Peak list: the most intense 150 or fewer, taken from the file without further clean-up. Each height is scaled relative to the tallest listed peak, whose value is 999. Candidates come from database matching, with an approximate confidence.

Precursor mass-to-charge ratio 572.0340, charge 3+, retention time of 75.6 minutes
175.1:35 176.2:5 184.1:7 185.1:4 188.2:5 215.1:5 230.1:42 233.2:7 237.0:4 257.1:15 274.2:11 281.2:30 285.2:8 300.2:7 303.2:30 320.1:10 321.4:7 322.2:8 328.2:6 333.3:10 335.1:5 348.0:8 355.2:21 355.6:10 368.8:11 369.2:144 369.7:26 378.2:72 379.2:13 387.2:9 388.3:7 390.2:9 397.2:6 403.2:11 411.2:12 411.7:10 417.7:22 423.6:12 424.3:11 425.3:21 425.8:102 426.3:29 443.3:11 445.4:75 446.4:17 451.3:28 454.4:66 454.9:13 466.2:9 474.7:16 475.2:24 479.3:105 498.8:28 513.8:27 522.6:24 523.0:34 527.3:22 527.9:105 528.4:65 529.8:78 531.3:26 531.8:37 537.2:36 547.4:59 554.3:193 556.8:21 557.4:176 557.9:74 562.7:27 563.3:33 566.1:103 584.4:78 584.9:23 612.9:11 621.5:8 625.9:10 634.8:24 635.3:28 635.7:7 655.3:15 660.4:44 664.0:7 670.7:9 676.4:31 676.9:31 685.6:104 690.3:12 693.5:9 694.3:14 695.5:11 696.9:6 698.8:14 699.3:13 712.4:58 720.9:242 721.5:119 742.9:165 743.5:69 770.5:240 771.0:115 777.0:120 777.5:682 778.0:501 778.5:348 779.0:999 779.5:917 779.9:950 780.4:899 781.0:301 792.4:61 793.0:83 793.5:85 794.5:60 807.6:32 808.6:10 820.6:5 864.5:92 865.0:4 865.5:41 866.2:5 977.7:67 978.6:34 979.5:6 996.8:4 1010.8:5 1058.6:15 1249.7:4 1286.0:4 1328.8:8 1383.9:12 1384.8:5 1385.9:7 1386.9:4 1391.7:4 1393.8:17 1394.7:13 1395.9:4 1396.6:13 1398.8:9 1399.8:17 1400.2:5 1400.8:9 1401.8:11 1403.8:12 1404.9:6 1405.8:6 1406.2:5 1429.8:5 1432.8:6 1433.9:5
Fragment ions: 175.1: y1, 369.2: b1 2+, 425.8: b2 2+, 454.4: b3 2+, 527.9: b4 2+, 547.4: y5, 566.1: p-H2O 3+, 584.4: b5 2+, 634.8: b6 2+, 660.4: y6, 685.6: b7 2+, 720.9: b8 2+, 770.5: b9 2+, 807.6: y7, 808.6: y7 M+1, 864.5: y8, 977.7: y9, 978.6: y9 M+1
Possible sequences:
#1 [TMTpro]-K[TMTpro]LGFITTAVR (prob. 0.90)
Modified residues: a TMTpro tag on the N-terminus and a TMTpro tag on K1 | Formula: C67[13C]14H138N16[15N]4O19 | Precursor error: +0.2 ppm | Matched intensity: 15% | Bond coverage: 9 of 9 | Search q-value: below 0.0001

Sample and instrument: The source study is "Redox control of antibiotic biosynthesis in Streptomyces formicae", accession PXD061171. Sample source (organism): Streptomyces formicae. Sample details: material: whole-cell biomass; medium: SFM agar; time: 5 days growth. Digestion protease: trypsin. MS2 spectra: CID, acquired on Orbitrap Eclipse. Expect fragment mass errors of up to 0.5 m/z.